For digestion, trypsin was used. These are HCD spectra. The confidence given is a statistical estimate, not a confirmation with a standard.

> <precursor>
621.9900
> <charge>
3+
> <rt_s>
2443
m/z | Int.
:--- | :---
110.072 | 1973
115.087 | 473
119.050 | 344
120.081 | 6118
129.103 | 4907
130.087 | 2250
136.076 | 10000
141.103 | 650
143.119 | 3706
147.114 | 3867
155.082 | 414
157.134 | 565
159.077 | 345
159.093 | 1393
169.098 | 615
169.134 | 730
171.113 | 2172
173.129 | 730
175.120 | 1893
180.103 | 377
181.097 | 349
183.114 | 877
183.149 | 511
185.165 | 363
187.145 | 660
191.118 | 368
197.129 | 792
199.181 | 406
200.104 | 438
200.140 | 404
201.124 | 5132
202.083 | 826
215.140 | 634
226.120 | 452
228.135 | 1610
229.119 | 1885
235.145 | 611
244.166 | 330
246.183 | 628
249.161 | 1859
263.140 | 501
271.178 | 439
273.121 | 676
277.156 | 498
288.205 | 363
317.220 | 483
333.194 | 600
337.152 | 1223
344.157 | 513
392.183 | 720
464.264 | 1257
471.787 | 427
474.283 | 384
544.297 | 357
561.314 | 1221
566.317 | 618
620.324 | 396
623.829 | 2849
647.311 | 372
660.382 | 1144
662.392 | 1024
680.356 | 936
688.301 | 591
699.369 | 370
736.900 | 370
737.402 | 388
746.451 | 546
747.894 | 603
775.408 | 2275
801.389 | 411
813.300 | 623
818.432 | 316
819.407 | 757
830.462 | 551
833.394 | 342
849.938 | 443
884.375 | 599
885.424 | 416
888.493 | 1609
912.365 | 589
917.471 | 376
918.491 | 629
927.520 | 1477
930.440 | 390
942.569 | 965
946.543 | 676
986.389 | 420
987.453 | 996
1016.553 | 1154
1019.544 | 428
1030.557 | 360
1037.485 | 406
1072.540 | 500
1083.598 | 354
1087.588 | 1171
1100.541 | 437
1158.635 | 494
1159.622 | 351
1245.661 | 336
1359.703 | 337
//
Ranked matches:
1. DLYINSAAQIDVSGNRK, confident, 99%
PTMs: none
Formula: C79H130N24O28
Mass error: -0.3 ppm
Bonds covered: 13 of 16
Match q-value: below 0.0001
Stretches of unproven order: D1-L2, G14-R16
Fragment assignments:
| m/z | ion |
|---|---|
| 147.114 | y1 |
| 474.283 | y4 |
| 561.314 | y5 |
| 660.382 | y6 |
| 775.408 | y7 |
| 888.493 | y8 |
| 1016.553 | y9 |
| 1087.588 | y10 |
| 544.297 | y10^2+ |
| 1158.635 | y11 |
| 1245.661 | y12 |
| 1359.703 | y13 |
| 680.356 | y13^2+ |
| 736.900 | y14^2+ |
| 818.432 | y15^2+ |
| 229.119 | b2 |
| 392.183 | b3 |
| 129.103 | y1-H2O |
| 130.087 | y1-NH3 |
| 1072.540 | b10-NH3 |
| 201.124 | a2 |
| 273.121 | NSA internal |
| 344.157 | NSAA internal |
| 136.076 | imm(Y) |
| 737.402 | y14^2+ isotope |